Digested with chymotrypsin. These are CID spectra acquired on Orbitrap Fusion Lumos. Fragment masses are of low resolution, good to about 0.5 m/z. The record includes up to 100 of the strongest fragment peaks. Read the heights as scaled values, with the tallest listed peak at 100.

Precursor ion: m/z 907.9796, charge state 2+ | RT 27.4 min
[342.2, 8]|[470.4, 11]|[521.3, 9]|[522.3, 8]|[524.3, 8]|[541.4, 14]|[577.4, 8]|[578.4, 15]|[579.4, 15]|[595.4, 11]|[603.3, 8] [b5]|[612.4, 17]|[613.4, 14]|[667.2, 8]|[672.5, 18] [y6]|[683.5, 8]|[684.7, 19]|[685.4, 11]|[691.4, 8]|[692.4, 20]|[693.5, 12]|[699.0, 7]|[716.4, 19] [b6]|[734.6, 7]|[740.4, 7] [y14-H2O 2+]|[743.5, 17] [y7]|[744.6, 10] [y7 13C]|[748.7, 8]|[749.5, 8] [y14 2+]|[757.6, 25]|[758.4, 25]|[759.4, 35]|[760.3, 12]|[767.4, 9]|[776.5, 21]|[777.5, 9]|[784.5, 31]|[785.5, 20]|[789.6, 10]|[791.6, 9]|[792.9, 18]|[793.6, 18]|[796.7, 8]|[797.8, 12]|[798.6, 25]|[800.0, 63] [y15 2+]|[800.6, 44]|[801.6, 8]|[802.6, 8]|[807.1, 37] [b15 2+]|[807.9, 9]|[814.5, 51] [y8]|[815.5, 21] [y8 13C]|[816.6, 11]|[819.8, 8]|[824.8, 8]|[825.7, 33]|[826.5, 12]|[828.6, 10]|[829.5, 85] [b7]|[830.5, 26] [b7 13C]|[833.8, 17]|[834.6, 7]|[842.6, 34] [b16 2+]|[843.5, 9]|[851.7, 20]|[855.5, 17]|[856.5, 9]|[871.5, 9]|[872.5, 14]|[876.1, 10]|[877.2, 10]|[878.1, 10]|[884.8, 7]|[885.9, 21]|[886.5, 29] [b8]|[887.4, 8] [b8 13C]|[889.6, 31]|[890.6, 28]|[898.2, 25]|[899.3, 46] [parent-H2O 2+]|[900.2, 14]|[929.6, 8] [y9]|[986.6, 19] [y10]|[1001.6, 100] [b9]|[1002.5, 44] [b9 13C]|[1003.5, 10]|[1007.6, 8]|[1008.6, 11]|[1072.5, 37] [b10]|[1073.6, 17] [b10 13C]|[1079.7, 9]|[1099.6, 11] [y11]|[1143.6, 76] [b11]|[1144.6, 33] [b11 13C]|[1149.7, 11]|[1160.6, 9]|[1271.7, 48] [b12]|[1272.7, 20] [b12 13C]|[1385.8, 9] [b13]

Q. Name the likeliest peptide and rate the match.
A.
#1 TDTERLIGDAAKNQVAL [99%]